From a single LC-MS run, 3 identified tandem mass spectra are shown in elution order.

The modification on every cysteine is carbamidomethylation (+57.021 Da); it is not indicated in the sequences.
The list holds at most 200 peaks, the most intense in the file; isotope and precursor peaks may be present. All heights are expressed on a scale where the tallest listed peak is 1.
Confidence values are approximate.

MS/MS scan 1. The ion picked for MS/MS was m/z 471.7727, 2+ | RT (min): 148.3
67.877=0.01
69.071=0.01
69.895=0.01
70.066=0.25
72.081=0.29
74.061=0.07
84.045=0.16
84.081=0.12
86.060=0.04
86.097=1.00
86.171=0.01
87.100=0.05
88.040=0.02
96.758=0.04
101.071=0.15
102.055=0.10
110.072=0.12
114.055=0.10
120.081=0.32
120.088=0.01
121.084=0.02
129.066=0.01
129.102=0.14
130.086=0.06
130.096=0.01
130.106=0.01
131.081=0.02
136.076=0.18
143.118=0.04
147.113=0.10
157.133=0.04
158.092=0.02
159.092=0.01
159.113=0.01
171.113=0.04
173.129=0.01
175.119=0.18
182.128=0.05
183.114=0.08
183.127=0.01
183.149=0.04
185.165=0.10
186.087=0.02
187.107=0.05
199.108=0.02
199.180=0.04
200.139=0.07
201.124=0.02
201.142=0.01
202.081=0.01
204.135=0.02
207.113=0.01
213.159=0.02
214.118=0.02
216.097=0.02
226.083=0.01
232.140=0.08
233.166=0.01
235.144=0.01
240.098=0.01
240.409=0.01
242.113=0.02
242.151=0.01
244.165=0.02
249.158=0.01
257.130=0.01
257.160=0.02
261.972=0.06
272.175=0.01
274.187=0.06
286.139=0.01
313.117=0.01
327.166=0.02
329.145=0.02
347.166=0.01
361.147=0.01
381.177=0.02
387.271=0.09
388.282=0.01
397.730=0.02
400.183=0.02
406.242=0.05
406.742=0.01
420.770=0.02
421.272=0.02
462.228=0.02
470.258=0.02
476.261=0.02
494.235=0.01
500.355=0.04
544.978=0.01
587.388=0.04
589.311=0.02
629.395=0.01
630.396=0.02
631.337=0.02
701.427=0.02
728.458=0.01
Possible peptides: {"(ac)-AQNSIIVR": "99%"}
Precursor mass error: +1.5 ppm
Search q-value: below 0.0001
Precursor neutral mass: 941.531 Da
Ions assigned: 72.081 is immonium V, 84.045 is immonium Q-NH3, 86.060 is a1+, 86.097 is immonium L/I, 87.100 is immonium L/I isotope, 101.071 is immonium Q, 114.055 is b1+, 158.092 is y1-NH3+, 175.119 is y1+, 214.118 is a2+, 242.113 is b2+, 257.160 is y2-NH3+, 274.187 is y2+, 387.271 is y3+, 406.242 is y7-H2O++, 406.742 is y7-H2O++ isotope, 500.355 is y4+, 587.388 is y5+, 701.427 is y6+

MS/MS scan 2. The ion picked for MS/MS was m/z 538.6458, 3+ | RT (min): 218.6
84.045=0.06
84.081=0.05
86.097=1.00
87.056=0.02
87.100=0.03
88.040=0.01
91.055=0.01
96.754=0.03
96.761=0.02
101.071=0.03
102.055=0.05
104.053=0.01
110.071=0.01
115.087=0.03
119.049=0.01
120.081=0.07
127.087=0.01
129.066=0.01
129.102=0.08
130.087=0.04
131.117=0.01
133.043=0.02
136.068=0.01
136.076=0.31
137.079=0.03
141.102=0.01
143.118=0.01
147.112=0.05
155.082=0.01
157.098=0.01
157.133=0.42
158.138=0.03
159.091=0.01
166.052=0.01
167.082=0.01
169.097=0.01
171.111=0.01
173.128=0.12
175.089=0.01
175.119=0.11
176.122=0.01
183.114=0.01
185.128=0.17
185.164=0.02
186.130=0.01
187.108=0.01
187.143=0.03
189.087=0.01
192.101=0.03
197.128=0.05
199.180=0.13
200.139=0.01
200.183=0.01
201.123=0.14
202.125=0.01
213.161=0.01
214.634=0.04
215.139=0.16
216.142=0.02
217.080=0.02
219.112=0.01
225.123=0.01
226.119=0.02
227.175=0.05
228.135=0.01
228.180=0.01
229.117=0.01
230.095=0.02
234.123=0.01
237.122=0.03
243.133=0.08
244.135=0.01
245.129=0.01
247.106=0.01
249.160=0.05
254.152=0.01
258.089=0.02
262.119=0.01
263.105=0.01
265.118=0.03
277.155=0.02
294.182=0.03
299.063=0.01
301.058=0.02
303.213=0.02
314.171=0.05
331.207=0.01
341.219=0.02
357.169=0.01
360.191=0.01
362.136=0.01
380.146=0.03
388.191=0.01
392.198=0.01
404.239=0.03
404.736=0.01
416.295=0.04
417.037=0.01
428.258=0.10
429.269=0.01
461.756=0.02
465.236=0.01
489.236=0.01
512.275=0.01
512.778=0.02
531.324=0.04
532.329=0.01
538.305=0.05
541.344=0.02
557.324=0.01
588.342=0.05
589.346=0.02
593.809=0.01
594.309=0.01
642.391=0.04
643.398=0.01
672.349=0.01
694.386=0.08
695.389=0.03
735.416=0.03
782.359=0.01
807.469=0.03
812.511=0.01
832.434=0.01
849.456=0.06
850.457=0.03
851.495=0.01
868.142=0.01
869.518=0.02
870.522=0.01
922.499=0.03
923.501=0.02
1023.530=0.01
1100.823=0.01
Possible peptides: {"TVITTTQGGLTLPGVR": "90%"}
Precursor mass error: +0.5 ppm
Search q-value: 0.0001
Precursor neutral mass: 1612.916 Da
Ions assigned: 84.045 is immonium Q-NH3, 86.097 is immonium L/I, 87.100 is immonium L/I isotope, 101.071 is immonium Q, 173.128 is a2+, 175.119 is y1+, 176.122 is y1+ isotope, 183.114 is b2-H2O+, 201.123 is b2+, 202.125 is b2+ isotope, 214.634 is y4++, 228.135 is internal GGL, 254.152 is internal PGV, 331.207 is y3+, 428.258 is y4+, 541.344 is y5+, 642.391 is y6+, 643.398 is y6+ isotope, 869.518 is y9+, 870.522 is y9+ isotope
Looks chimeric with: ALELYTDIYDIKR, charge 3, m/z 538.29; its peaks: 185.128 is b2+, 303.213 is y2+, 314.171 is b3+, 416.295 is y3+, 531.324 is y4+, 694.386 is y5+, 807.469 is y6+, 922.499 is y7+

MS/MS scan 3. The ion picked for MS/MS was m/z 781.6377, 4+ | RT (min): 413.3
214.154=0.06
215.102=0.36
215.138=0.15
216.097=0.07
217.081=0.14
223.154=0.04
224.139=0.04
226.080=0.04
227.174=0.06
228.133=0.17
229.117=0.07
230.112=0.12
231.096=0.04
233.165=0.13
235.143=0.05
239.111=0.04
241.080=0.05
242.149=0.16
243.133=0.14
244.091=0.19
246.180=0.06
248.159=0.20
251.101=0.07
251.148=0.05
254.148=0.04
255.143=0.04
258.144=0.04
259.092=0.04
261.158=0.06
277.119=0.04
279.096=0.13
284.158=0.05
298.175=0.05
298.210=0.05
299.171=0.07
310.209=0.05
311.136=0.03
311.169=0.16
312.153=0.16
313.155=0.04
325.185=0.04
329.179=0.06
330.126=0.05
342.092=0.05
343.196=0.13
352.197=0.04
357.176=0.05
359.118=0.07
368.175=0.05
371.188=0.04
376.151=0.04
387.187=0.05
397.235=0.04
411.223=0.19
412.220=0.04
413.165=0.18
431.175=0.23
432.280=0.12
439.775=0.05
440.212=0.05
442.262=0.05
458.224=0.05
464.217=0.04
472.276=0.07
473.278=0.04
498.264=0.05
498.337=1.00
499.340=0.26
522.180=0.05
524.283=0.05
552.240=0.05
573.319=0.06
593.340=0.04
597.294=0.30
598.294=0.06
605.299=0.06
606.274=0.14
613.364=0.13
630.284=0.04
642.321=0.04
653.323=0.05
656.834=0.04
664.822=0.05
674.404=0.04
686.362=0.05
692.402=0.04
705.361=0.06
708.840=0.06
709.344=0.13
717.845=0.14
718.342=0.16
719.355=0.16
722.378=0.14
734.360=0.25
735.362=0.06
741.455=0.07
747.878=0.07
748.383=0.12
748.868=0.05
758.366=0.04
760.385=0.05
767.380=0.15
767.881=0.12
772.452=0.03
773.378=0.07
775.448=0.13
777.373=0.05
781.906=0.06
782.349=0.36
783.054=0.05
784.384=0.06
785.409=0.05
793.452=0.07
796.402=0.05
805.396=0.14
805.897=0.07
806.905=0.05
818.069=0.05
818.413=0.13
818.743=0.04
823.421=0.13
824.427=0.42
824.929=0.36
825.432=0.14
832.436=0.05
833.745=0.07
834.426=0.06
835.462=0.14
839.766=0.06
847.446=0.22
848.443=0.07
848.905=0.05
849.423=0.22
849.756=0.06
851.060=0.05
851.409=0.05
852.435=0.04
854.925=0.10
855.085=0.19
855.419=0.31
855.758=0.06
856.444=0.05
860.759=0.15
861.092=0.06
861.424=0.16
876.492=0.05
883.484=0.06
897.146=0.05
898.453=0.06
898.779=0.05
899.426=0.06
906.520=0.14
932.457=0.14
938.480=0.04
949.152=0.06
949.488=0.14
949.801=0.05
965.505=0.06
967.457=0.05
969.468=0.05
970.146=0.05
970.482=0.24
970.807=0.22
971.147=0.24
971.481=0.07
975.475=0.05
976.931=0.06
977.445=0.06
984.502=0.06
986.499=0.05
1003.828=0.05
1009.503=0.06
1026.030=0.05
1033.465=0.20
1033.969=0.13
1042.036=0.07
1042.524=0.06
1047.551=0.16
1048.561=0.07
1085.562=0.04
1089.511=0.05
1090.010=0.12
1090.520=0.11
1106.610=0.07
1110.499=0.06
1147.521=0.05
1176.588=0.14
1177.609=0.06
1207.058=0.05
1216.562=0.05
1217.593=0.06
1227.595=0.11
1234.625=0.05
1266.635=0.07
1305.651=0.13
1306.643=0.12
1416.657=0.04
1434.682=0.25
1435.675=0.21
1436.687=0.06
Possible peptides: {"VTQILHTLYDQDYVEEESLLHWYTK": "99%"}
Precursor mass error: -0.6 ppm
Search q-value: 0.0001
Precursor neutral mass: 3122.522 Da
Ions assigned: 248.159 is y2+, 311.169 is b3-H2O+, 312.153 is b3-NH3+, 313.155 is b3-NH3+ isotope, 325.185 is internal TQI-H2O, 329.179 is b3+, 343.196 is internal TQI, 352.197 is internal LHT, 359.118 is internal DQD, 397.235 is b7++, 411.223 is y3+, 442.262 is b4+, 522.180 is internal YDQD, 524.283 is y8++, 597.294 is y4+, 598.294 is y4+ isotope, 653.323 is y10++, 656.834 is b11++, 674.404 is b6-H2O+, 692.402 is b6+, 705.361 is b12-H2O++, 708.840 is y11-H2O++, 709.344 is y11-NH3++, 717.845 is y11++, 718.342 is y11++ isotope, 734.360 is y5+, 735.362 is y5+ isotope, 758.366 is y12-H2O++, 767.380 is y12++, 767.881 is y12++ isotope, 775.448 is b7-H2O+, 777.373 is parent-NH3++++, 793.452 is b7+, 847.446 is y6+, 848.443 is y6+ isotope, 848.905 is y13++, 906.520 is b8+, 932.457 is y22+++, 1047.551 is y8+, 1048.561 is y8+ isotope, 1176.588 is y9+, 1216.562 is y19++, 1305.651 is y10+, 1306.643 is y10+ isotope, 1416.657 is y11-H2O+, 1434.682 is y11+, 1435.675 is y11+ isotope, 1436.687 is y11+ 2nd isotope

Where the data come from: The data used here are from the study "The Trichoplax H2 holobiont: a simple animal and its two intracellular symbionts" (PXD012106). Origin (species): Trichoplax sp. H2. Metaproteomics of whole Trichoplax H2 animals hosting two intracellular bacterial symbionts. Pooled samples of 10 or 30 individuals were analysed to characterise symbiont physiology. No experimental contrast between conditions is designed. Experimental condition: material: whole animals. Digestion enzyme: trypsin. Peptides were fragmented with HCD and the spectra were recorded on Q Exactive.